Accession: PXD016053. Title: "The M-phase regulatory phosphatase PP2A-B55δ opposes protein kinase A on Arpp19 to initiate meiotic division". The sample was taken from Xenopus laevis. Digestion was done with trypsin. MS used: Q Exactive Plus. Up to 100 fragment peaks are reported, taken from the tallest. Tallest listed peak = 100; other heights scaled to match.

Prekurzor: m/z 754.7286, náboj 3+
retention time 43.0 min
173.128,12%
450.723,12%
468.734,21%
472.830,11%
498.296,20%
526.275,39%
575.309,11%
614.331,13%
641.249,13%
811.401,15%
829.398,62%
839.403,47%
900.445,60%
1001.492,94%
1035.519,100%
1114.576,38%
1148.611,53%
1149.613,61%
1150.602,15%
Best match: GLAFHPSEPVLITASEDHTLK
Certainty: 90%
Formula: C102H160N26O32
Monoisotopic mass: 2261.1692 Da
Mass error: -2.3 ppm
Explained intensity: 91%
Backbone bonds with an ion: 9 of 20
Stretches of unproven order: G1-H5, P6-E8, S15-D17, H18-K21
Ions assigned:
y(8)^2: 450.723
b(9)^2: 468.734
y(4): 498.296
b(5): 526.275
y(11)^2: 614.331
y(7)-H2O: 811.401
y(7): 829.398
b(8): 839.403
y(8): 900.445
y(9): 1001.492
b(10): 1035.519
y(10): 1114.576
b(11): 1148.611
b(11)+i: 1149.613